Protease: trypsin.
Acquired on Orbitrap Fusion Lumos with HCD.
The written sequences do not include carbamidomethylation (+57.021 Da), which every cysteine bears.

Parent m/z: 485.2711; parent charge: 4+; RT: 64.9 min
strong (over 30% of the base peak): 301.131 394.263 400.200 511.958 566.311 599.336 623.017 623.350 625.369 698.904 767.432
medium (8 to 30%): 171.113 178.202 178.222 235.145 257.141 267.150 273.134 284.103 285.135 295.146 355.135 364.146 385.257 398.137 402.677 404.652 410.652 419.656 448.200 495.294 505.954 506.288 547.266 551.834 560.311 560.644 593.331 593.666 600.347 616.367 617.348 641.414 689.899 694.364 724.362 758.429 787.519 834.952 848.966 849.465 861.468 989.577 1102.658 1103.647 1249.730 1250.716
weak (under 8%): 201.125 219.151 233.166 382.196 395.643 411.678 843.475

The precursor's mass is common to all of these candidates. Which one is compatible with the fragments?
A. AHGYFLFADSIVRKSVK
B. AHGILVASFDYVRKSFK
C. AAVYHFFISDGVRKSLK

It's C: AAVYHFFISDGVRKSLK. b and y ions matched to peaks: 5 for A, 1 for B and 15 for C.

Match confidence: 99%
Ions assigned: 171.113 internal AV | 201.125 internal IS | 257.141 internal HF-CO | 267.150 internal FF-CO | 273.134 internal YH-CO | 285.135 internal HF | 295.146 internal FF | 301.131 internal YH | 385.257 y7-H2O^2 | 394.263 y7^2 | 400.200 internal VYH | 448.200 internal YHF | 495.294 y9^2 | 511.958 y13^3 | 547.266 internal VYHF | 551.834 y10^2 | 566.311 y14^3 | 599.336 y15^3 | 616.367 y11-H2O^2 | 623.017 y16^3 | 623.350 y16^3+i | 625.369 y11^2 | 689.899 y12-H2O^2 | 698.904 y12^2 | 758.429 y13-H2O^2 | 767.432 y13^2 | 787.519 y7 | 848.966 y14^2 | 849.465 y14^2+i | 989.577 y9 | 1102.658 y10 | 1249.730 y11